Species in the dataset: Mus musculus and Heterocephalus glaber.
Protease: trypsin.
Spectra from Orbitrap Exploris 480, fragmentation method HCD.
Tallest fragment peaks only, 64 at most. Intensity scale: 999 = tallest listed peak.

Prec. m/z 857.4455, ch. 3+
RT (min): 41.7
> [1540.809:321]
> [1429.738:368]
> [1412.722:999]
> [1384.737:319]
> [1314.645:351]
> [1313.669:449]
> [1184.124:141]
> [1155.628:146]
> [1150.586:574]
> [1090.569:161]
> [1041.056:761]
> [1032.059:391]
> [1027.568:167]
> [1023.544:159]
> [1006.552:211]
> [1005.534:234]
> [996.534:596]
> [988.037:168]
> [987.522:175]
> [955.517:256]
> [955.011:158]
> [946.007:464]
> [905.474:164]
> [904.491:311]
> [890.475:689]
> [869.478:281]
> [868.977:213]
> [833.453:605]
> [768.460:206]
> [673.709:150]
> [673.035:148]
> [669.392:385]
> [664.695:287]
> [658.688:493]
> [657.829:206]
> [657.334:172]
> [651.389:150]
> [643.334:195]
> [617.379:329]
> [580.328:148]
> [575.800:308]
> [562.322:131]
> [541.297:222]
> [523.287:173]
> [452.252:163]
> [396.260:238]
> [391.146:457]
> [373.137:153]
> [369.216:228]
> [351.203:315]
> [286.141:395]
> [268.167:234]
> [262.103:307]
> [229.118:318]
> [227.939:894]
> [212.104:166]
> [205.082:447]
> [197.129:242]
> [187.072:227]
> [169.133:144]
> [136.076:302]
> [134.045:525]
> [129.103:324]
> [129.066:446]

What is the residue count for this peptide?
The peptide has 24 residues.

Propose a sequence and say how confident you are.
LRAYLSEGPYYVKPVATTAVEGAD (99%)

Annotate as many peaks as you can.
| m/z | ion |
|---|---|
| 1412.722 | b12 |
| 1041.056 | b19^2+ |
| 890.475 | b8 |
| 833.453 | b7 |
| 996.534 | b18-18^2+ |
| 1150.586 | b10 |
| 134.045 | y1 |
| 946.007 | b17-18^2+ |
| 391.146 | y4 |
| 1313.669 | b11 |
| 205.082 | y2 |
| 129.066 | int. GA |
| 286.141 | int. VEG |
| 1032.059 | b19-18^2+ |
| 617.379 | b5 |
| 1540.809 | b13 |
| 229.118 | int. VE |
| 904.491 | b16^2+ |
| 575.800 | b10^2+ |
| 262.103 | y3 |
| 136.076 | imm. Y |
| 869.478 | b15^2+ iso1 |
| 955.517 | b17^2+ iso1 |
| 197.129 | int. PV |
| 396.260 | int. KPVA |
| 1005.534 | b18^2+ |
| 268.167 | int. PVA |
| 369.216 | int. PVAT |
| 187.072 | y2-18 |
| 541.297 | int. PVATTA |
| 868.977 | b15^2+ |
| 657.829 | b11^2+ iso1 |
| 987.522 | b9 |
| 657.334 | b11^2+ |
| 955.011 | b17^2+ |
| 373.137 | y4-18 |
| 169.133 | int. PV-28 |